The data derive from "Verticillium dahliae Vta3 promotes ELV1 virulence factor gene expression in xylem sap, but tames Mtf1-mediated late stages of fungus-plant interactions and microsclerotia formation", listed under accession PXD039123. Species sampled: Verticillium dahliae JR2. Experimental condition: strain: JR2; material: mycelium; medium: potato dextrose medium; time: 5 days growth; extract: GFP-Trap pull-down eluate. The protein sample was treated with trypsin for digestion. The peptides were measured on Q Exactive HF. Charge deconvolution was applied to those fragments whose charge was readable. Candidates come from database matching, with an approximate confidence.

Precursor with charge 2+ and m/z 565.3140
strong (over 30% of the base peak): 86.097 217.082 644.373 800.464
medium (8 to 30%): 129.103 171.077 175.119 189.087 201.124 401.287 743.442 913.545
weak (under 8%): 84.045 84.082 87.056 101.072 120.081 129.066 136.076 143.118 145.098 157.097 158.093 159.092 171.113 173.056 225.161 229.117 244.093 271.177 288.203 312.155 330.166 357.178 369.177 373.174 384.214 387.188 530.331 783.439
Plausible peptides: {"TDIGVNELLR": "99%"}
Modified residues: none; Molecular formula: C48H84N14O17; Calculated mass: 1128.6139 Da; Error: -0.4 ppm; Explained intensity: 89%; Bonds covered: 8 of 9; Precursor neutral mass: 1128.613 Da
Explained peaks: 800.46 = y7, 86.10 = Imm-L/I, 217.08 = b2, 644.37 = y5, 913.55 = y8, 189.09 = a2, 175.12 = y1, 743.44 = y6, 401.29 = y3, 201.12 = int(DI-CO), 129.10 = int(GV-CO), 288.20 = y2, 530.33 = y4, 171.11 = int(IG), 244.09 = int(NE), 387.19 = b4, 783.44 = y7-NH3, 143.12 = int(IG-CO), 369.18 = b4-H2O, 157.10 = int(GV), 330.17 = b3, 84.05 = Imm-E-H2O, 271.18 = y2-NH3, 229.12 = int(DI), 357.18 = int(NEL), 158.09 = y1-NH3, 312.16 = b3-H2O, 87.06 = Imm-N